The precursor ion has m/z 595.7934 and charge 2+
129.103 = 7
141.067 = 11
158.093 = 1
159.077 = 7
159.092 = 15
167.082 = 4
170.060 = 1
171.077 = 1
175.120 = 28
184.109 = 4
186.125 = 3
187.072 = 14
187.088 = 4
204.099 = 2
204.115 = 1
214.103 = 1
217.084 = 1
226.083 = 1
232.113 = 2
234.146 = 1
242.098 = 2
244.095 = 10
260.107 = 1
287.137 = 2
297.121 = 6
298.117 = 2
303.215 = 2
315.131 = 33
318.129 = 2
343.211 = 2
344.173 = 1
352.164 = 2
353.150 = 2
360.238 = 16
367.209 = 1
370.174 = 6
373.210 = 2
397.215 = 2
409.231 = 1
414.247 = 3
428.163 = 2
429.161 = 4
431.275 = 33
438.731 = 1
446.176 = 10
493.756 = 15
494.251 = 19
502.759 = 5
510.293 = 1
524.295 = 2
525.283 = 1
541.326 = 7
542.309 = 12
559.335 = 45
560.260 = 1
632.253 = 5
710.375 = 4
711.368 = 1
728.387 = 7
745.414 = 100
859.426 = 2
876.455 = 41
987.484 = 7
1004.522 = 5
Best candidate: ADQMWQAGKR
Assignment confidence: 99%
Elemental formula: C50H79N17O15S | Calculated mass: 1189.5662 Da | Backbone bonds with an ion: 8 of 9 | Protein's organism: Homo sapiens | Neutral mass: 1189.572 Da | Residues the ladder does not order: A1-D2
Marked peaks:
158.093	y1-NH3
159.077	a2
159.092	imm. W
175.120	y1
186.125	internal GK
187.072	b2
232.113	internal QM-CO
244.095	internal DQ
260.107	internal QM
287.137	a3
297.121	b3-H2O
303.215	y2
315.131	b3
318.129	internal MW
343.211	y3-NH3
360.238	y3
373.210	y6++
414.247	y4-NH3
428.163	b4-H2O
431.275	y4
438.731	y7++
446.176	b4
494.251	y8-NH3++
502.759	y8++
542.309	y5-NH3
559.335	y5
632.253	b5
728.387	y6-NH3
745.414	y6
859.426	y7-NH3
876.455	y7
987.484	y8-NH3
1004.522	y8

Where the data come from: Species of origin: Homo sapiens. The experiment used HCD for fragmentation.